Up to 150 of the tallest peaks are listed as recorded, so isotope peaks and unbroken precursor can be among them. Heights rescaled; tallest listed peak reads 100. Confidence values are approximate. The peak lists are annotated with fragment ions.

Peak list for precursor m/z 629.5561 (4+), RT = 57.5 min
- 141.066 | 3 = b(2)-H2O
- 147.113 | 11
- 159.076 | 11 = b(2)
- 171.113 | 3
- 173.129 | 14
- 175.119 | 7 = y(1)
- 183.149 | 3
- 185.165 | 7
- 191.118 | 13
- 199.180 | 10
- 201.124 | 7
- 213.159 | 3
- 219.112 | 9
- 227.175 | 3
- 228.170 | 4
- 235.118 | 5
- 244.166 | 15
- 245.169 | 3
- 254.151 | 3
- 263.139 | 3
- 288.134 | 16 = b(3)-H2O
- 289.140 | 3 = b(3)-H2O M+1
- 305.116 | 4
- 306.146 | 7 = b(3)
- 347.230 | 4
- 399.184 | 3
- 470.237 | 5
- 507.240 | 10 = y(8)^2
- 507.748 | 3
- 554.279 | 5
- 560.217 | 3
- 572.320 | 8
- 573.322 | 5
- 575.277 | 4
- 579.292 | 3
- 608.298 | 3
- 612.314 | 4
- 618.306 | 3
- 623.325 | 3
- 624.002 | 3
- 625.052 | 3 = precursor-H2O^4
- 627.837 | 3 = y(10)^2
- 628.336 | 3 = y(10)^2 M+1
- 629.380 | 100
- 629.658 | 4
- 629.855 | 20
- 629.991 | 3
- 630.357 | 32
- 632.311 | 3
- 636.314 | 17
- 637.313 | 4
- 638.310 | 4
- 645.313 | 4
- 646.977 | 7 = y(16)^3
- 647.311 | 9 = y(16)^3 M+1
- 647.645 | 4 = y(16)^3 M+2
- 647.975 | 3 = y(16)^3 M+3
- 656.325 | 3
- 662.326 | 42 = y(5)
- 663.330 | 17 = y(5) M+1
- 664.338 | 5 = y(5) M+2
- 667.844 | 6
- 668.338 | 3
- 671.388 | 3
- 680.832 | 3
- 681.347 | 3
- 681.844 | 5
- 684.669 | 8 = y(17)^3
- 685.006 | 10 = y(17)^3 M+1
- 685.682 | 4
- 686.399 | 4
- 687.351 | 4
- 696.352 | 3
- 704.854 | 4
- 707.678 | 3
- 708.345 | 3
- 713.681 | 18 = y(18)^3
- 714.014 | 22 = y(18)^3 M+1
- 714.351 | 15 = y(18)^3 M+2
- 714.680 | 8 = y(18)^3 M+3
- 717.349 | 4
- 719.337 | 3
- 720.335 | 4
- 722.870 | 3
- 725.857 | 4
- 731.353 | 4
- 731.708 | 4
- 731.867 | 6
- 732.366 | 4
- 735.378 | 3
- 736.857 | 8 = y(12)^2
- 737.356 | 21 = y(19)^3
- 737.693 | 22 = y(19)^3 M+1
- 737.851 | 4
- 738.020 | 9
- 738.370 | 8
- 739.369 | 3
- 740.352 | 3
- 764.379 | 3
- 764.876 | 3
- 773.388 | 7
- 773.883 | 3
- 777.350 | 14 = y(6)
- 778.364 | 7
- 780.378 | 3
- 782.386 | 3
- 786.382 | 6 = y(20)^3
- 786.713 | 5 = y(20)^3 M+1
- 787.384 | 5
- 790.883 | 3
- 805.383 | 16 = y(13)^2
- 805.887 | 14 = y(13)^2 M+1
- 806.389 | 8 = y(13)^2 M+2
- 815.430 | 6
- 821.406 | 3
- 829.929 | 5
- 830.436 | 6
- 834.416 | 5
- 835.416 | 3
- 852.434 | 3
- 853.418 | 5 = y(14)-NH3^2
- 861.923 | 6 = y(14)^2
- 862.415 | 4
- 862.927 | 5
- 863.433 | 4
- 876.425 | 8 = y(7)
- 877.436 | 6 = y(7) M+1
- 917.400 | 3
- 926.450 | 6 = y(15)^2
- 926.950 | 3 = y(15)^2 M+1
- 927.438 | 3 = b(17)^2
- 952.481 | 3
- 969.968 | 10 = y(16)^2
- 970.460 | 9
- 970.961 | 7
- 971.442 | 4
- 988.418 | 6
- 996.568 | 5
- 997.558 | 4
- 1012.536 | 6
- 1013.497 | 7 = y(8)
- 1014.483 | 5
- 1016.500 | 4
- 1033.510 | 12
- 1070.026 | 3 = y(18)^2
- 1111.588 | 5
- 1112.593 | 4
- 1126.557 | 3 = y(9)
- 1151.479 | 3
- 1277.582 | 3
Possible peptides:
  GTFASLSELHCDKLHVDPENFR	very high, 99%
PTMs: none; Precursor mass error: -0.3 ppm; Neutral mass: 2514.195 Da; Order not shown by the fragments: G1-T2, C11-D12, P18-F21

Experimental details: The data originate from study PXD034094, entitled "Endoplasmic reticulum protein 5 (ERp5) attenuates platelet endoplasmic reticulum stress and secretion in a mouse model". Species of origin: Mus musculus. Sample details: genotype: wild type; material: platelet releasate; treatment: thrombin 0.5 U/ml; time: 5 min; sex: male. The digestion used trypsin. Setup: Q Exactive HF, HCD.